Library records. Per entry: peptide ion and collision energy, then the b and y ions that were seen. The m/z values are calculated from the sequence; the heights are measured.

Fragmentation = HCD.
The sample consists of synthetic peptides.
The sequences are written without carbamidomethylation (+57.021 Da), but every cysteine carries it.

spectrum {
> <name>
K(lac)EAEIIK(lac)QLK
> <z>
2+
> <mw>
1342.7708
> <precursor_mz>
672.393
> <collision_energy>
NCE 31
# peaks
1) 260.1969;1.000 y2
2) 147.1128;0.586 y1
3) 330.1660;0.434 b2
4) 401.2031;0.366 b3
5) 1014.6194;0.345 y8
6) 756.4138;0.317 b6
7) 814.5397;0.313 y6
8) 588.3715;0.265 y4
9) 1143.6620;0.161 y9
10) 643.3297;0.141 b5
11) 943.5823;0.117 y7
12) 530.2457;0.108 b4
13) 388.2554;0.076 y3
14) 701.4556;0.053 y5
15) 472.2948;0.042 y7^2+
16) 599.3399;0.035 b9^2+
17) 351.2314;0.013 y5^2+
}

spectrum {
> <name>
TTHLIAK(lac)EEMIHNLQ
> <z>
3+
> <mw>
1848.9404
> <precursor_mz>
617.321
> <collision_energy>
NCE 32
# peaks
1) 147.0764;1.000 y1
2) 453.2456;0.758 b4
3) 566.3297;0.519 b5
4) 637.3668;0.511 b6
5) 511.2623;0.442 y4
6) 340.1616;0.436 b3
7) 884.4294;0.227 y7
8) 795.9009;0.227 b13^2+
9) 837.4828;0.191 b7
10) 624.3464;0.182 y5
11) 755.3868;0.170 y6
12) 966.5255;0.124 b8
13) 738.8794;0.113 b12^2+
14) 1013.4720;0.111 y8
15) 1095.5681;0.109 b9
16) 260.1605;0.108 y2
17) 607.2977;0.086 y9^2+
18) 419.2451;0.067 b7^2+
19) 699.3583;0.055 y11^2+
20) 1226.6085;0.053 b10
21) 852.4429;0.049 b14^2+
22) 507.2397;0.047 y8^2+
23) 483.7664;0.044 b8^2+
24) 548.2877;0.043 b9^2+
25) 203.1026;0.042 b2
26) 1339.6926;0.031 b11
27) 824.4298;0.021 y13^2+
28) 442.7184;0.010 y7^2+
29) 312.6768;0.010 y5^2+
30) 670.3500;0.003 b11^2+
31) 1213.5881;0.003 y9
}

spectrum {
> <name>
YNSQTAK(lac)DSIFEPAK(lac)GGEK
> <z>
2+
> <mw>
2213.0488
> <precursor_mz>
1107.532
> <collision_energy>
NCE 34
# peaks
1) 758.4043;1.000 y7
2) 590.3144;0.372 y5
3) 390.1983;0.355 y4
4) 1034.5153;0.337 y9
5) 147.1128;0.270 y1
6) 278.1135;0.236 b2
7) 1349.6583;0.211 y12
8) 1234.6313;0.199 y11
9) 887.4469;0.157 y8
}